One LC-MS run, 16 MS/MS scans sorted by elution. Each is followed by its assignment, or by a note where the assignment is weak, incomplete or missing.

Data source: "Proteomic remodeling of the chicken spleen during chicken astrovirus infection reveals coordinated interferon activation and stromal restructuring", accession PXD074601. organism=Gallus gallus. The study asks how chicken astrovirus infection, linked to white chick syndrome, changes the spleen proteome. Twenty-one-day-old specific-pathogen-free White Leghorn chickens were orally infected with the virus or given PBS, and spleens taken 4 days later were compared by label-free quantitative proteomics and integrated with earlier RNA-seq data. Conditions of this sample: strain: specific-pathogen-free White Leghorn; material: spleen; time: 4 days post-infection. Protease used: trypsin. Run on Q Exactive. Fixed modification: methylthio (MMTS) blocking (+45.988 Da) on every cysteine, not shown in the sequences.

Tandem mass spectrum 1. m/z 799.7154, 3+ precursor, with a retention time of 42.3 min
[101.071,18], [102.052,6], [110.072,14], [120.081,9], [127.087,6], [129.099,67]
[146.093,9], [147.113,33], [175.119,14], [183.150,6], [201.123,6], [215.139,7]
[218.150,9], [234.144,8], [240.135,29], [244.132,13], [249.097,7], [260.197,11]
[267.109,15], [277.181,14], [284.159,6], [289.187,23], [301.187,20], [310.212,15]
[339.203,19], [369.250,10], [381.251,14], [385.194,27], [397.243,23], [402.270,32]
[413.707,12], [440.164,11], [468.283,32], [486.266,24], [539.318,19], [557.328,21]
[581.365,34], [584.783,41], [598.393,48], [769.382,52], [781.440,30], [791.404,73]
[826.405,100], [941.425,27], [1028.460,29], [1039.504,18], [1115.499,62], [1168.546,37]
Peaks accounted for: 147.113 = y1 +K; 301.187 = y3 +GP; 486.266 = y5 +GQ; 769.382 = y8 +PGE; 385.194 = y8(2+); 826.405 = y9 +G; 413.707 = y9(2+); 941.425 = y10 +N[+0.9840]; 1028.460 = y11 +S; 1115.499 = y12 +S; 468.283 = b4; 1039.504 = b10; 1168.546 = b11 +E; 584.783 = b11(2+); 284.159 = y3-NH3; 240.135 = b2-H2O; 201.123 = internal LS; 339.203 = internal PLQ; 101.071 = imm. Q
Proposed peptide: KEPLQGQSGNELSSN[+0.9840]GPGEGQGPK selected as M+1
How sure: 90%
Cleavages seen: 11 of 23
Measured neutral mass: 2396.124 Da (M+1 peak)
Order not shown by the fragments: K1-L4, Q5-N10, P17-E19, G20-Q21, G22-P23

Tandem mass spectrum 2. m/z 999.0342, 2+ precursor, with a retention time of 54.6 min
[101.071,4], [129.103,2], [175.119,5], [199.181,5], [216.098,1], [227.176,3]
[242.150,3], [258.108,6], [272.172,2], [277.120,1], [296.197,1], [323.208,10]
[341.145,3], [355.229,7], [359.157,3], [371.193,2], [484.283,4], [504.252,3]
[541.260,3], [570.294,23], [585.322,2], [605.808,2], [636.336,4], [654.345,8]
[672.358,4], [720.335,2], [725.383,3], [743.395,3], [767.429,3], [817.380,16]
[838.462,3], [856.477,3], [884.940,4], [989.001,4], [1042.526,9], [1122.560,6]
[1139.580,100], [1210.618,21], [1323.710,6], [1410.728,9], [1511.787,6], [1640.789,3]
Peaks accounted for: 175.119 = y1 +R; 504.252 = y4 +NNT; 720.335 = y6 +SE; 817.380 = y7 +P; 1042.526 = y9 +PK; 1139.580 = y10 +P; 570.294 = y10(2+); 1210.618 = y11 +A; 605.808 = y11(2+); 1323.710 = y12 +L; 1410.728 = y13 +S; 1511.787 = y14 +T; 884.940 = y16(2+) +QE; 227.176 = b2 +II; 355.229 = b3 +Q; 484.283 = b4 +E; 585.322 = b5 +T; 672.358 = b6 +S; 856.477 = b8 +LA; 1122.560 = y10-NH3; 654.345 = b6-H2O; 767.429 = b7-H2O; 838.462 = b8-H2O; 199.181 = a2; 216.098 = internal NT; 242.150 = internal IQ; 258.108 = internal QE; 323.208 = internal PPK; 341.145 = internal QET-H2O; 359.157 = internal QET; 371.193 = internal IQE; 636.336 = internal PPKPSE; 101.071 = imm. Q
Proposed peptide: IIQETSLAPPKPSENNTR selected as M+2
How sure: 99%
Cleavages seen: 12 of 17
Measured neutral mass: 1996.054 Da (M+2 peak)
Order not shown by the fragments: P10-K11, S13-E14, N15-T17

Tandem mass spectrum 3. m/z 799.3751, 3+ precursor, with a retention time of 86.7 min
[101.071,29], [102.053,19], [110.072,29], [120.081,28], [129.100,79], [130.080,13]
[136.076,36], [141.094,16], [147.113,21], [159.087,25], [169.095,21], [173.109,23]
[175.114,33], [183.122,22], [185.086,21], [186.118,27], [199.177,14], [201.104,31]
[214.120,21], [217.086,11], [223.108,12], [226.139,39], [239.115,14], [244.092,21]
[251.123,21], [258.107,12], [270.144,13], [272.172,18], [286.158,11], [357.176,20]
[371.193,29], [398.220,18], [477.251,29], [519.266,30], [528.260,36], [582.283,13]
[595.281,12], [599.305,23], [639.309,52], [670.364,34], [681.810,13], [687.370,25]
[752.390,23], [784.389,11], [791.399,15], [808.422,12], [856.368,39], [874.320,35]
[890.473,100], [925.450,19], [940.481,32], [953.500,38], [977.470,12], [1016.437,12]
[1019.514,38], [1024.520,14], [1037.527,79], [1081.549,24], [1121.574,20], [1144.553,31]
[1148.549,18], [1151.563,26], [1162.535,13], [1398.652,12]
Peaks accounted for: 147.113 = y1 +K; 582.283 = y5; 639.309 = y6 +G; 752.390 = y7 +I; 940.481 = y9 +ST; 1037.527 = y10 +P; 519.266 = y10(2+); 1151.563 = y11 +N; 244.092 = b2 +EN; 874.320 = b8; 477.251 = y4-H2O; 1019.514 = y10-H2O; 102.053 = a1; 371.193 = internal QEI; 101.071 = imm. Q; 120.081 = imm. F
Proposed peptide: ENGNSN[+0.9840]QEISAVNPSTIGSSNFK selected as M+1
How sure: 30%
Could also be: ENGN[+0.9840]SNQEISAVNPSTIGSSNFK selected as M+1, 25%; EN[+0.9840]GNSNQEISAVNPSTIGSSNFK selected as M+1, 20%; ENGNSNQ[+0.9840]EISAVNPSTIGSSNFK selected as M+1, 5%
Measured neutral mass: 2395.103 Da (M+1 peak)

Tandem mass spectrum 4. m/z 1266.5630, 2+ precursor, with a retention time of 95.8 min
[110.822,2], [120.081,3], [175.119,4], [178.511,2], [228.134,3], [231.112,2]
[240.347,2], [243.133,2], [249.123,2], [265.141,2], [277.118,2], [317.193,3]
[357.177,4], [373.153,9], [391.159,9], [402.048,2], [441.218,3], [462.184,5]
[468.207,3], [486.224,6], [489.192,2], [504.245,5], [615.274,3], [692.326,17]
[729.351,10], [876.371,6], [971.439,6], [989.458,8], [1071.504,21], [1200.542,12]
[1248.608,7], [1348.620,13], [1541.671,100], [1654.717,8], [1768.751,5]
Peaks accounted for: 175.119 = y1 +R; 317.193 = y3 +AA; 729.351 = y7; 1071.504 = y11; 1200.542 = y12 +E; 1541.671 = y15 +PED; 277.118 = b2 +EF; 391.159 = b3 +N; 504.245 = b4 +L; 876.371 = b7 +EEN; 989.458 = b8 +I; 373.153 = b3-H2O; 615.274 = b5-H2O; 971.439 = b8-H2O; 249.123 = a2; 228.134 = internal NL; 243.133 = internal LE; 357.177 = internal NLE; 120.081 = imm. F
Proposed peptide: EFNLEENIPEDEPSSAGPEEAAR selected as M+2
How sure: 90%
Cleavages seen: 10 of 22
Measured neutral mass: 2531.111 Da (M+2 peak)
Order not shown by the fragments: E1-F2, E5-N7, P9-D11, P13-A16, G17-E20

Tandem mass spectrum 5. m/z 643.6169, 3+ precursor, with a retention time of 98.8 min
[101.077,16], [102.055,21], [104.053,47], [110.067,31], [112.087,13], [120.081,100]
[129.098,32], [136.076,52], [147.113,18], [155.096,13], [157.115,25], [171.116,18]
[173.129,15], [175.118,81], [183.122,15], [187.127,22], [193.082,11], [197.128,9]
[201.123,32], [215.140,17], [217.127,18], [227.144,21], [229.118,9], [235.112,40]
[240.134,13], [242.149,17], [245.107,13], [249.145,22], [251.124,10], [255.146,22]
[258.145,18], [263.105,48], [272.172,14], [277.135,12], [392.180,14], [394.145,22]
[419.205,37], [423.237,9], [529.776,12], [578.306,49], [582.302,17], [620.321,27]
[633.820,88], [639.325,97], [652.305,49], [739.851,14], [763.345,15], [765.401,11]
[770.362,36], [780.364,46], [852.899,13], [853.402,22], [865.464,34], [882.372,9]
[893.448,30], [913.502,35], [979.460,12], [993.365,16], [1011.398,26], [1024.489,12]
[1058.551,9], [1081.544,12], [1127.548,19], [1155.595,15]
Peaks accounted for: 175.118 = y1 +R; 272.172 = y2 +P; 582.302 = y4 +YF; 639.325 = y5 +G; 770.362 = y6 +M; 229.118 = b2 +EV; 1011.398 = b9; 255.146 = y2-NH3; 102.055 = a1; 201.123 = a2; 104.053 = imm. M; 112.087 = imm. R-NH3; 120.081 = imm. F; 136.076 = imm. Y
Proposed peptide: EVQGHESDEFMGYFPR selected as M+1
How sure: 99%
Cleavages seen: 7 of 15
Measured neutral mass: 1927.829 Da (M+1 peak)
Order not shown by the fragments: E1-V2, Q3-E9, Y13-F14

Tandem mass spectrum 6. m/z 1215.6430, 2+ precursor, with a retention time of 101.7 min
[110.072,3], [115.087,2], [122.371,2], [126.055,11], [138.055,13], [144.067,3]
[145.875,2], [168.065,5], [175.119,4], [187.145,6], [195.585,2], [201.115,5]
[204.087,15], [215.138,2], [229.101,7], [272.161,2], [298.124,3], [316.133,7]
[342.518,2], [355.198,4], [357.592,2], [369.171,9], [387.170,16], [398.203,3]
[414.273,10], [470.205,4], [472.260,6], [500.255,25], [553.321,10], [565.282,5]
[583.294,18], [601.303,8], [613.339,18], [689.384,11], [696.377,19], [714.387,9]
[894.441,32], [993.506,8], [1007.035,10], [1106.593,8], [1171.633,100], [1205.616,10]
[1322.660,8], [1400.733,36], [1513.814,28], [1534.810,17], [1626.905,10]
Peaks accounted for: 175.119 = y1 +R; 553.321 = y4 +IHQ; 993.506 = y8; 1106.593 = y9 +I; 894.441 = b10; 1322.660 = b14; 1534.810 = b16 +IV; 1205.616 = precursor-H2O(2+); 110.072 = imm. H
Proposed peptide: AGGIATTGHQSILDIVPEDIHQR selected as M+2
How sure: 90%
Cleavages seen: 6 of 22
Measured neutral mass: 2429.271 Da (M+2 peak)
Order not shown by the fragments: A1-Q10, S11-D14, P17-D19, I20-Q22

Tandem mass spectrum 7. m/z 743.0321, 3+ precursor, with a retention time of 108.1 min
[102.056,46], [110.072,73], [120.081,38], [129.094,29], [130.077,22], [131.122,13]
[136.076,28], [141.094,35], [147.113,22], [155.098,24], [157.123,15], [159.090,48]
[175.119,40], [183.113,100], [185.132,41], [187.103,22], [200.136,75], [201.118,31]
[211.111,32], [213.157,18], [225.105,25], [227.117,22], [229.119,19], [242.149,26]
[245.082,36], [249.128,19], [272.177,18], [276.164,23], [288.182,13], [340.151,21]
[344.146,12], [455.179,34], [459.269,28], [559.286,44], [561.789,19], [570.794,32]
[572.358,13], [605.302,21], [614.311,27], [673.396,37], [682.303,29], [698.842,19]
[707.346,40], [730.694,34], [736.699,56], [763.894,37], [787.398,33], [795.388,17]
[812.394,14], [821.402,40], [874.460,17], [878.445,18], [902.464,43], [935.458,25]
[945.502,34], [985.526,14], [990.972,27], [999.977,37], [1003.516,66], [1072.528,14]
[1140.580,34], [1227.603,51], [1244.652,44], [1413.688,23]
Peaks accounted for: 175.119 = y1 +R; 459.269 = y4 +GQV; 572.358 = y5 +I; 673.396 = y6 +T; 902.464 = y8 +ND; 1003.516 = y9 +T; 1140.580 = y10 +H; 570.794 = y10(2+); 1227.603 = y11 +S; 614.311 = y11(2+); 1413.688 = y12 +W; 707.346 = y12(2+); 763.894 = y13(2+) +I; 821.402 = y14(2+) +D; 935.458 = y16(2+) +DL; 999.977 = y17(2+) +E; 985.526 = y9-H2O; 561.789 = y10-H2O(2+); 605.302 = y11-H2O(2+); 698.842 = y12-NH3(2+); 812.394 = y14-H2O(2+); 990.972 = y17-H2O(2+); 211.111 = b2-NH3; 340.151 = b3-NH3; 455.179 = b4-NH3; 682.303 = b6-H2O; 795.388 = b7-H2O; 200.136 = a2; 736.699 = precursor-H2O(3+); 229.119 = internal VE; 344.146 = internal VED; 102.056 = imm. E; 110.072 = imm. H; 159.090 = imm. W
Proposed peptide: QVEDLDIWSHTNDTIGQVR selected as M+1
How sure: 99%
Cleavages seen: 13 of 18
Measured neutral mass: 2226.074 Da (M+1 peak)
Order not shown by the fragments: Q1-V2, D4-L5, N12-D13, G16-V18

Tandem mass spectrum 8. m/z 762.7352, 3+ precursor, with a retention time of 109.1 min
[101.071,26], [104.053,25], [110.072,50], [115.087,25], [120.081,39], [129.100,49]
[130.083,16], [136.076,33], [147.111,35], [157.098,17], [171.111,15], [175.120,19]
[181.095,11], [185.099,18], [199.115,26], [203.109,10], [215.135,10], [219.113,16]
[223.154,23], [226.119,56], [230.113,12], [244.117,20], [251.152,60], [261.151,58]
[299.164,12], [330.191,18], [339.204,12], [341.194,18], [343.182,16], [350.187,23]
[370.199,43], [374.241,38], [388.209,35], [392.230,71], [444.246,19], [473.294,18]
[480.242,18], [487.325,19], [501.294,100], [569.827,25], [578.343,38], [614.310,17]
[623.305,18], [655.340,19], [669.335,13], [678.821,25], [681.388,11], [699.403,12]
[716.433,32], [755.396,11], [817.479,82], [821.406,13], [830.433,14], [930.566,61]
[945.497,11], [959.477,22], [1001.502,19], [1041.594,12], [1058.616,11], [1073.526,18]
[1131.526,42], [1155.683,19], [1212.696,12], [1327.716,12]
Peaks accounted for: 147.111 = y1 +K; 261.151 = y2 +N; 374.241 = y3 +L; 487.325 = y4 +I; 716.433 = y6 +TQ; 817.479 = y7 +T; 930.566 = y8 +L; 1058.616 = y9 +Q; 1155.683 = y10 +P; 578.343 = y10(2+); 1212.696 = y11 +G; 1327.716 = y12 +N[+0.9840]; 251.152 = b2 +HL; 388.209 = b3 +H; 501.294 = b4 +I; 699.403 = b6 +PT; 830.433 = b7 +M; 959.477 = b8 +E; 480.242 = b8(2+); 1131.526 = b10 +N[+0.9840]G; 678.821 = b12(2+) +PQ; 1041.594 = y9-NH3; 569.827 = y10-NH3(2+); 370.199 = b3-H2O; 681.388 = b6-H2O; 341.194 = b6-H2O(2+); 223.154 = a2; 226.119 = internal PQ; 230.113 = internal TQ; 339.204 = internal PQL; 444.246 = internal QLTT; 101.071 = imm. Q; 104.053 = imm. M; 110.072 = imm. H
Proposed peptide: HLHIPTMEN[+0.9840]GPQLTTQILNK
How sure: 98%
Cleavages seen: 16 of 19
Measured neutral mass: 2285.184 Da
Order not shown by the fragments: H1-L2, P5-T6, T15-Q16

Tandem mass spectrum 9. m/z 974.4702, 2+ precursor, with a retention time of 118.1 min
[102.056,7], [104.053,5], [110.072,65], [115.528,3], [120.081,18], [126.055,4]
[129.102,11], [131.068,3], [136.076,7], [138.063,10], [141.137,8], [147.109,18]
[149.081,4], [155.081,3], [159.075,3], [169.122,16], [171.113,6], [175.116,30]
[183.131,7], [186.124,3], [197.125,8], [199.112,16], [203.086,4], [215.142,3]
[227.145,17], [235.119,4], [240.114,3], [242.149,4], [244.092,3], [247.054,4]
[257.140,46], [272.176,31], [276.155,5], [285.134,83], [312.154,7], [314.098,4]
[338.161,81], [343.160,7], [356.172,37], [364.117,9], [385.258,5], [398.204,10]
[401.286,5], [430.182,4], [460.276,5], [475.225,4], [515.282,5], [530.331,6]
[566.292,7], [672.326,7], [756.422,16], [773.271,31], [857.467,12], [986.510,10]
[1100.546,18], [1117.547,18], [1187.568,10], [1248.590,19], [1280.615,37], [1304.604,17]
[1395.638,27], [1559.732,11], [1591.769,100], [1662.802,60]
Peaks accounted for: 175.116 = y1 +R; 401.286 = y3 +II; 530.331 = y4 +E; 756.422 = y6 +PE; 857.467 = y7 +T; 986.510 = y8 +E; 1117.547 = y9 +M; 1280.615 = y10 +Y; 1395.638 = y11 +D; 1591.769 = y13 +PV; 1662.802 = y14 +A; 285.134 = b2 +HF; 356.172 = b3 +A; 1100.546 = y9-NH3; 338.161 = b3-H2O; 257.140 = a2; 312.154 = internal PVD; 102.056 = imm. E; 104.053 = imm. M; 110.072 = imm. H; 120.081 = imm. F; 136.076 = imm. Y
Proposed peptide: HFAPVDYMETPEEIIR selected as M+1
How sure: 99%
Cleavages seen: 11 of 15
Measured neutral mass: 1946.926 Da (M+1 peak)
Order not shown by the fragments: H1-F2, P4-V5, P11-E12

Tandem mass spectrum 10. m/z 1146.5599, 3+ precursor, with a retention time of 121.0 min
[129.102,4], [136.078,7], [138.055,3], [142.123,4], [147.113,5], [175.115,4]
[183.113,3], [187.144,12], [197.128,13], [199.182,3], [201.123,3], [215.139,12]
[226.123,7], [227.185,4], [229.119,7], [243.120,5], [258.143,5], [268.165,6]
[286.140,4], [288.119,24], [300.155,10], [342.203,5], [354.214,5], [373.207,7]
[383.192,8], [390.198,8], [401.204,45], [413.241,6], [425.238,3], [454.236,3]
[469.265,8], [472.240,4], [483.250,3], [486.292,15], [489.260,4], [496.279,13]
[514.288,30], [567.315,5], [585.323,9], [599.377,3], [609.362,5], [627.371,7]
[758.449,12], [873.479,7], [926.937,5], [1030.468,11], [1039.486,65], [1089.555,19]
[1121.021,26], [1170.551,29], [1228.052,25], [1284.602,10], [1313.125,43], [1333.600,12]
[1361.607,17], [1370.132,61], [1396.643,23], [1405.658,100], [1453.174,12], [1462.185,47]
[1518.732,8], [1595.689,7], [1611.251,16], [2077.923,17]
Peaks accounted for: 147.113 = y1 +K; 390.198 = y3 +NE; 489.260 = y4 +V; 758.449 = y6 +RL; 873.479 = y7 +D; 1089.555 = y9 +SE; 1333.600 = y11 +ED; 1595.689 = y13 +FD; 926.937 = y15(2+) +KE; 1039.486 = y17(2+) +PQ; 1121.021 = y18(2+) +Y; 1170.551 = y19(2+) +V; 1228.052 = y20(2+) +D; 1284.602 = y21(2+) +I; 1313.125 = y22(2+) +G; 1370.132 = y23(2+) +N; 1405.658 = y24(2+) +A; 1462.185 = y25(2+) +L; 1518.732 = y26(2+) +L; 215.139 = b2 +IT; 401.204 = b4 +AD; 514.288 = b5 +L; 627.371 = b6 +L; 129.102 = y1-H2O; 258.143 = y2-H2O; 472.240 = y4-NH3; 585.323 = y5-NH3; 1030.468 = y17-H2O(2+); 1361.607 = y23-NH3(2+); 1396.643 = y24-H2O(2+); 1453.174 = y25-H2O(2+); 197.128 = b2-H2O; 268.165 = b3-H2O; 383.192 = b4-H2O; 496.279 = b5-H2O; 609.362 = b6-H2O; 187.144 = a2; 373.207 = a4; 486.292 = a5; 599.377 = a6; 201.123 = internal DL-CO; 229.119 = internal DL; 286.140 = internal GID; 288.119 = internal TAD; 300.155 = internal ADL; 342.203 = internal DLL; 354.214 = internal PQK; 413.241 = internal ADLL; 136.078 = imm. Y
Proposed peptide: ITADLLANGIDVYPQKEFDEDSEDRLVNEK selected as M+1
How sure: 99%
Cleavages seen: 20 of 29
Measured neutral mass: 3436.658 Da (M+1 peak)
Order not shown by the fragments: I1-T2, A3-D4, P14-Q15, K16-E17, F18-D19, E20-D21, S22-E23, R25-L26, N28-E29

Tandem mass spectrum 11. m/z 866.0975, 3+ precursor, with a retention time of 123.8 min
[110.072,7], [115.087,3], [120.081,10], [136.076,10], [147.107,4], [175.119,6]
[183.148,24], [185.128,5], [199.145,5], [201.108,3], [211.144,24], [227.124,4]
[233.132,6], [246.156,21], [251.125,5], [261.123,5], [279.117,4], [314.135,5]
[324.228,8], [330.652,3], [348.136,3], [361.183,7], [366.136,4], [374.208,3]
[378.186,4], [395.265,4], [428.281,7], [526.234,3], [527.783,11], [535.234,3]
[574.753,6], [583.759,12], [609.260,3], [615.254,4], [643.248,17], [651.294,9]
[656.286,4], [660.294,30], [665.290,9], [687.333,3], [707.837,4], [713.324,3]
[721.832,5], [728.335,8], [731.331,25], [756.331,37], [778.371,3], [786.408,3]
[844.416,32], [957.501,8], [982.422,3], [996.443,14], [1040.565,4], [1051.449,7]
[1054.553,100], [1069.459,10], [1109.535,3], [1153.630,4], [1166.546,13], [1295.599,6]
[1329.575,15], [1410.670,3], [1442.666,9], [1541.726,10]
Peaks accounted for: 175.119 = y1 +R; 246.156 = y2 +A; 361.183 = y3 +D; 660.294 = y6 +PSD; 330.652 = y6(2+); 731.331 = y7 +A; 844.416 = y8 +I; 957.501 = y9 +I; 1054.553 = y10 +P; 527.783 = y10(2+); 1153.630 = y11 +V; 643.248 = b5; 756.331 = b6 +I; 982.422 = b8 +PE; 1069.459 = b9 +S; 535.234 = b9(2+); 583.759 = b10(2+) +P; 1329.575 = b11 +Y; 665.290 = b11(2+); 1442.666 = b12 +L; 721.832 = b12(2+); 1541.726 = b13 +V; 713.324 = y7-H2O; 1051.449 = b9-H2O; 526.234 = b9-H2O(2+); 574.753 = b10-H2O(2+); 656.286 = b11-H2O(2+); 1109.535 = b20-NH3(2+); 615.254 = a5; 728.335 = a6; 183.148 = internal IP-CO; 185.128 = internal IA; 211.144 = internal IP; 261.123 = internal PY; 314.135 = internal PES; 324.228 = internal PII; 374.208 = internal PYL; 395.265 = internal PIIA; 687.333 = internal PESPYL; 110.072 = imm. H; 120.081 = imm. F; 136.076 = imm. Y
Proposed peptide: FNDEHIPESPYLVPIIAPSDDAR selected as M+1
How sure: 99%
Cleavages seen: 15 of 22
Measured neutral mass: 2595.271 Da (M+1 peak)
Order not shown by the fragments: F1-H5, P7-E8, P18-D20

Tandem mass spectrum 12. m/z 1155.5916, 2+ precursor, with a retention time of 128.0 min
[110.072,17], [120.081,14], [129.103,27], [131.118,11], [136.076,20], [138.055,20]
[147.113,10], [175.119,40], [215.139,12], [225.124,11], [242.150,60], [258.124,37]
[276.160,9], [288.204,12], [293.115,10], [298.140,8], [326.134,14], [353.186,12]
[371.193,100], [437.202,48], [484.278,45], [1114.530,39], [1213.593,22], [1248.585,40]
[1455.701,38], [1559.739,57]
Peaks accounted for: 147.113 = y1 +K; 276.160 = y2 +E; 1114.530 = y9; 1213.593 = y10 +V; 1455.701 = y12 +LE; 242.150 = b2 +IQ; 371.193 = b3 +E; 484.278 = b4 +I; 129.103 = y1-H2O; 225.124 = b2-NH3; 353.186 = b3-H2O; 293.115 = internal EY; 136.076 = imm. Y
Proposed peptide: IQEIIEQLEVTTSEYEKEK selected as M+1
How sure: 90%
Cleavages seen: 8 of 18
Measured neutral mass: 2309.169 Da (M+1 peak)
Order not shown by the fragments: I1-Q2, I5-Q7, L8-E9, T11-K17

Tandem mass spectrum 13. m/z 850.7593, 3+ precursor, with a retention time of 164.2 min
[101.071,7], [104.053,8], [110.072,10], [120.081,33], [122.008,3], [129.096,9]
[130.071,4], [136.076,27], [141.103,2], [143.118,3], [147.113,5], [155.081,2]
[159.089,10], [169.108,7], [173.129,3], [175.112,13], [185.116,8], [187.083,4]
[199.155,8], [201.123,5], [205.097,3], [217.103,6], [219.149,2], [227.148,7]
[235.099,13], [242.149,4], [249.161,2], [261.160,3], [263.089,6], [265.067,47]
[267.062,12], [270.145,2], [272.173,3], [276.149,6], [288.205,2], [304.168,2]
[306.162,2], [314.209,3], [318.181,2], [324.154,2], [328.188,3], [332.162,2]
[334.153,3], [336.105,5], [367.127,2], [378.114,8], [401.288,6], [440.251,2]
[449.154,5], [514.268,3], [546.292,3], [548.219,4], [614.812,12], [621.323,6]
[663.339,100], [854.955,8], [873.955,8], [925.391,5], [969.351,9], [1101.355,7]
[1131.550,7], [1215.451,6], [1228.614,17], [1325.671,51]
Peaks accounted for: 288.205 = y2 +LR; 401.288 = y3 +L; 1131.550 = y9; 1228.614 = y10 +P; 614.812 = y10(2+); 1325.671 = y11 +P; 663.339 = y11(2+); 263.089 = b2 +CL; 378.114 = b3 +D; 449.154 = b4 +A; 548.219 = b5 +V; 122.008 = a1; 173.129 = internal SL-CO; 201.123 = internal SL; 314.209 = internal SLL; 324.154 = internal PPE; 101.071 = imm. Q; 136.076 = imm. Y
Proposed peptide: CLDAVSSLLYLPPEQQTEDLLR selected as M+1
How sure: 90%
Cleavages seen: 9 of 21
Measured neutral mass: 2549.256 Da (M+1 peak)
Order not shown by the fragments: C1-L2, S6-L11, E14-D19, L21-R22

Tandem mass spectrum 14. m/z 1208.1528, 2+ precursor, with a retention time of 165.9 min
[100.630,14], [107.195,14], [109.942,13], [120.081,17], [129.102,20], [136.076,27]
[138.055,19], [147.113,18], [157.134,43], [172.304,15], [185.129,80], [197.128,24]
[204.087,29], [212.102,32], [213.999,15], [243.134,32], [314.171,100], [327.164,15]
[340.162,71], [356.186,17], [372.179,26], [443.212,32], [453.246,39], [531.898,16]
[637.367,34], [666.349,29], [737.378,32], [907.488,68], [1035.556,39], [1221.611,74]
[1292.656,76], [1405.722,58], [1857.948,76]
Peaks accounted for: 147.113 = y1 +K; 666.349 = y5; 737.378 = y6 +A; 907.488 = y8 +GL; 1035.556 = y9 +Q; 1221.611 = y10 +W; 1292.656 = y11 +A; 1405.722 = y12 +L; 185.129 = b2 +AI; 314.171 = b3 +E; 129.102 = y1-H2O; 157.134 = a2; 212.102 = internal PN; 243.134 = internal IE; 340.162 = internal PNQ; 372.179 = internal ELE; 453.246 = internal PNQL; 637.367 = internal PNQLLA; 136.076 = imm. Y
Proposed peptide: AIELEPNQLLAWQGLANLYEK selected as M+2
How sure: 85%
Cleavages seen: 10 of 20
Measured neutral mass: 2414.291 Da (M+2 peak)
Order not shown by the fragments: A1-I2, L4-L9, G14-L15, N17-E20

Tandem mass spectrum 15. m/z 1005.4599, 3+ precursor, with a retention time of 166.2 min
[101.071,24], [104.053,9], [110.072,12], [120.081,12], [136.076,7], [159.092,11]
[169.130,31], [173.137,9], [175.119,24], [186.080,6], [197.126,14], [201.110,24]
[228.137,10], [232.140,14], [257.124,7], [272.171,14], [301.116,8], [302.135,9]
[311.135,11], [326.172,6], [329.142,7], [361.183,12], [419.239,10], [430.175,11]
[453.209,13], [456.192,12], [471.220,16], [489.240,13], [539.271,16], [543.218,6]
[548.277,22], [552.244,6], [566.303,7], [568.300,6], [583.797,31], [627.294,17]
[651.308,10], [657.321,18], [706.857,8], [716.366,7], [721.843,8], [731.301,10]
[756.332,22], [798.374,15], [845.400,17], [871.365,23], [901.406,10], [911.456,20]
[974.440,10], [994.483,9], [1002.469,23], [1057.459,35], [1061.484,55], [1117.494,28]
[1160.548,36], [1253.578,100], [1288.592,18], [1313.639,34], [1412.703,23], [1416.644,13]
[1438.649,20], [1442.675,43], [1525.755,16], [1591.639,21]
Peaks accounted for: 175.119 = y1 +R; 272.171 = y2 +P; 419.239 = y3 +F; 566.303 = y4 +F; 1002.469 = y7 +SWY; 1117.494 = y8 +D; 1442.675 = y11 +PEV; 721.843 = y11(2+); 568.300 = b6-H2O; 101.071 = imm. Q; 120.081 = imm. F; 136.076 = imm. Y; 159.092 = imm. W
Proposed peptide: SIVQSAPVPAN[+0.9840]GDSVCPEVDSWYFFPR
How sure: 90%
Cleavages seen: 7 of 26
Measured neutral mass: 3013.358 Da
Order not shown by the fragments: S1-C16, P17-V19, S21-Y23

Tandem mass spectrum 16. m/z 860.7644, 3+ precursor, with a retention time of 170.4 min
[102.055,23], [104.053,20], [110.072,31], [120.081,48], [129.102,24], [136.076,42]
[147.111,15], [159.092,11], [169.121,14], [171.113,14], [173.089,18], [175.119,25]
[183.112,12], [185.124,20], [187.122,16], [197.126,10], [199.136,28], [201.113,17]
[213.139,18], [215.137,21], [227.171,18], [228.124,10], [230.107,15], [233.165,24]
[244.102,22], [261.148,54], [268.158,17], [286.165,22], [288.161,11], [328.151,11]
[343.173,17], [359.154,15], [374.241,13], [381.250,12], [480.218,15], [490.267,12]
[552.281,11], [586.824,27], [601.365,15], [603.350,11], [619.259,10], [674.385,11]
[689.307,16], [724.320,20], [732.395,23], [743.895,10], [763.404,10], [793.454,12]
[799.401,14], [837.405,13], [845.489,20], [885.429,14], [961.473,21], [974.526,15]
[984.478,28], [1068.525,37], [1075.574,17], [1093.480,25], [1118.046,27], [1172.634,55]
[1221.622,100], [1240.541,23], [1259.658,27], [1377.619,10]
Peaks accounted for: 147.111 = y1 +K; 374.241 = y3 +LN; 601.365 = y5 +NI; 732.395 = y6 +M; 845.489 = y7 +L; 974.526 = y8 +E; 1075.574 = y9 +T; 1172.634 = y10 +P; 586.824 = y10(2+); 1259.658 = y11 +S; 490.267 = b4; 603.350 = b5 +L; 674.385 = b6 +A; 961.473 = b9 +GDD; 129.102 = y1-H2O; 233.165 = a2; 328.151 = internal PTE; 102.055 = imm. E; 104.053 = imm. M; 120.081 = imm. F
Proposed peptide: LFTQLAGDDMEVSPTELMNILNK selected as M+1
How sure: 98%
Cleavages seen: 13 of 22
Measured neutral mass: 2579.271 Da (M+1 peak)
Order not shown by the fragments: L1-Q4, G7-D9, M10-V12, N19-I20, L21-N22